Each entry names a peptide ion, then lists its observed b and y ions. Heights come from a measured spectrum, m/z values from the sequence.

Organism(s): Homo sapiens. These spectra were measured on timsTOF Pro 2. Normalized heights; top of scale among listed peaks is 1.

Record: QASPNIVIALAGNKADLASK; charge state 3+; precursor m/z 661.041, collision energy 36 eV
287.135 = 0.646 <b3>
305.182 = 0.720 <y3>
366.716 = 0.866 <y7^2+>
452.248 = 0.750 <y9^2+>
487.767 = 0.573 <y10^2+>
498.231 = 0.348 <b5>
533.293 = 0.287 <y5>
544.309 = 0.372 <y11^2+>
579.828 = 1.000 <y12^2+>
604.330 = 0.665 <y6>
611.315 = 0.238 <b6>
636.370 = 0.750 <y13^2+>
685.904 = 0.646 <y14^2+>
710.383 = 0.311 <b7>
732.425 = 0.457 <y7>
742.446 = 0.585 <y15^2+>
799.467 = 0.622 <y16^2+>
823.467 = 0.189 <b8>
846.468 = 0.268 <y8>
847.994 = 0.549 <y17^2+>
874.489 = 0.738 <b18^2+>
891.510 = 0.628 <y18^2+>
903.489 = 0.665 <y9>
974.527 = 0.457 <y10>
1087.611 = 0.372 <y11>
1158.648 = 0.342 <y12>
1271.732 = 0.256 <y13>
1370.800 = 0.189 <y14>

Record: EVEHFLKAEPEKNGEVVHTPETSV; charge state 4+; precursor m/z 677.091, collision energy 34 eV
532.261 = 0.823 <y5>
542.277 = 0.948 <b9^2+>
634.810 = 1.000 <y12^2+>
642.288 = 0.615 <b5>
719.372 = 0.938 <b12^2+>
770.368 = 0.646 <y7>
811.905 = 0.375 <y15^2+>
883.467 = 0.688 <b7>
968.494 = 0.458 <b17^2+>
968.505 = 0.573 <y9>
1037.024 = 0.958 <b18^2+>
1083.547 = 0.333 <b9>
1087.547 = 0.562 <b19^2+>
1097.547 = 0.396 <y10>
1180.600 = 0.427 <b10>
1309.642 = 0.188 <b11>

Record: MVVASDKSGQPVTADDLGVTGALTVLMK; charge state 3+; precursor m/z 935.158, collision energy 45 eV
231.116 = 0.504 <b2>
401.222 = 0.669 <b4>
550.774 = 1.000 <b11^2+>
603.281 = 0.748 <b6>
686.350 = 0.669 <b14^2+>
704.438 = 0.696 <y6>
775.475 = 0.635 <y7>
832.496 = 0.487 <y8>
857.919 = 0.504 <b17^2+>
875.429 = 0.496 <b9>
886.430 = 0.739 <b18^2+>
900.992 = 0.669 <y18^2+>
933.544 = 0.591 <y9>
935.964 = 0.765 <b19^2+>
1003.488 = 0.644 <b10>
1014.999 = 0.678 <b21^2+>
1032.612 = 0.600 <y10>
1089.634 = 0.730 <y11>
1101.096 = 0.644 <y22^2+>
1202.718 = 0.452 <y12>
1237.644 = 0.661 <y25^2+>
1317.745 = 0.487 <y13>
1432.772 = 0.400 <y14>
1503.809 = 0.339 <y15>
1604.856 = 0.209 <y16>

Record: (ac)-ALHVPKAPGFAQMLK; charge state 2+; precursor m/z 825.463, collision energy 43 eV
364.198 = 1.000 <b3>
391.237 = 0.130 <y3>
463.266 = 0.512 <b4>
519.296 = 0.205 <y4>
560.319 = 0.068 <b5>
590.333 = 0.212 <y5>
688.414 = 0.136 <b6>
737.401 = 0.225 <y6>
759.451 = 0.198 <b7>
794.423 = 0.215 <y7>
891.476 = 0.256 <y8>
913.525 = 0.239 <b9>
962.513 = 0.314 <y9>
1090.608 = 0.249 <y10>
1131.631 = 0.157 <b11>
1187.661 = 0.519 <y11>
1259.690 = 0.201 <b12>
1286.729 = 0.126 <y12>

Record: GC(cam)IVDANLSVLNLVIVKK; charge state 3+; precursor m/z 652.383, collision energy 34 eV
218.059 = 0.391 <b2>
275.208 = 0.508 <y2>
331.143 = 0.458 <b3>
374.276 = 0.425 <y3>
430.212 = 0.815 <b4>
463.823 = 0.430 <y8^2+>
487.360 = 0.575 <y4>
513.358 = 0.430 <y9^2+>
545.239 = 0.374 <b5>
586.429 = 0.430 <y5>
670.437 = 0.486 <y12^2+>
699.513 = 0.575 <y6>
705.956 = 0.458 <y13^2+>
730.319 = 0.458 <b7>
763.469 = 0.721 <y14^2+>
813.003 = 0.899 <y15^2+>
813.556 = 0.520 <y7>
843.403 = 0.268 <b8>
869.545 = 0.564 <y16^2+>
926.640 = 1.000 <y8>
1025.708 = 0.285 <y9>
1112.740 = 0.408 <y10>
1142.587 = 0.151 <b11>
1225.824 = 0.061 <y11>
1256.630 = 0.112 <b12>
1339.867 = 0.307 <y12>

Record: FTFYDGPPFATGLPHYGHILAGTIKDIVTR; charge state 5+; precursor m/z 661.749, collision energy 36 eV
488.319 = 0.712 <y4>
559.255 = 0.460 <b4>
650.403 = 0.965 <y12^2+>
674.282 = 0.667 <b5>
731.304 = 0.942 <b6>
731.441 = 0.805 <y6>
747.444 = 1.000 <y14^2+>
828.356 = 0.736 <b7>
828.975 = 0.862 <y15^2+>
844.525 = 0.529 <y7>
945.573 = 0.448 <y8>
946.031 = 0.575 <y17^2+>
1002.594 = 0.563 <y9>
1031.084 = 0.667 <y19^2+>
1072.477 = 0.793 <b9>
1073.631 = 0.954 <y10>
1081.608 = 0.862 <y20^2+>
1186.715 = 0.460 <y11>
1239.187 = 0.747 <y23^2+>

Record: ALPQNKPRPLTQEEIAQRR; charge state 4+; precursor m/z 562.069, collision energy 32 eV
322.204 = 0.458 <y5^2+>
331.220 = 0.390 <y2>
386.725 = 1.000 <y6^2+>
451.246 = 0.261 <y7^2+>
459.279 = 0.087 <y3>
515.275 = 0.227 <y8^2+>
530.316 = 0.322 <y4>
558.338 = 0.356 <b10^2+>
565.799 = 0.341 <y9^2+>
643.400 = 0.155 <y5>
670.868 = 0.322 <y11^2+>
772.442 = 0.231 <y6>
797.445 = 0.273 <y13^2+>
861.492 = 0.224 <y14^2+>

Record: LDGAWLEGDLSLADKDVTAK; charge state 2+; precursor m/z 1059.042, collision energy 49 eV
418.266 = 0.806 <y4>
543.256 = 1.000 <b5>
656.340 = 0.301 <b6>
661.388 = 0.718 <y6>
785.383 = 0.359 <b7>
847.452 = 0.505 <y8>
957.431 = 0.650 <b9>
960.536 = 0.650 <y9>
1275.679 = 0.622 <y12>
1332.701 = 0.543 <y13>

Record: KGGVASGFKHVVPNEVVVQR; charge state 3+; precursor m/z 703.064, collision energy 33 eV
243.145 = 0.622 <b3>
342.214 = 0.480 <b4>
520.298 = 0.543 <y9^2+>
534.801 = 0.811 <b11^2+>
584.335 = 1.000 <b12^2+>
638.362 = 0.638 <y11^2+>
704.373 = 0.276 <b8>
832.468 = 0.449 <b9>
847.970 = 0.488 <y15^2+>
883.489 = 0.929 <y16^2+>
940.521 = 0.984 <y8>
990.045 = 0.512 <y19^2+>
1039.589 = 0.181 <y9>
1138.658 = 0.417 <y10>

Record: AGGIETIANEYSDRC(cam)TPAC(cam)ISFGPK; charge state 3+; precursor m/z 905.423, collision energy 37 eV
299.171 = 0.331 <b4>
428.214 = 0.417 <b5>
488.750 = 1.000 <y9^2+>
529.262 = 0.528 <b6>
539.273 = 0.570 <y10^2+>
642.346 = 0.313 <b7>
648.372 = 0.227 <y6>
713.383 = 0.123 <b8>
754.853 = 0.301 <y13^2+>
798.369 = 0.442 <y14^2+>
808.402 = 0.374 <y7>
879.439 = 0.491 <y8>
944.422 = 0.251 <y16^2+>
956.468 = 0.184 <b10>
976.492 = 0.411 <y9>
1001.443 = 0.847 <y17^2+>
1036.962 = 0.313 <y18^2+>
1093.504 = 0.221 <y19^2+>
1119.532 = 0.325 <b11>
1144.028 = 0.411 <y20^2+>
1206.564 = 0.405 <b12>
1208.549 = 0.393 <y21^2+>
1322.113 = 0.258 <y24^2+>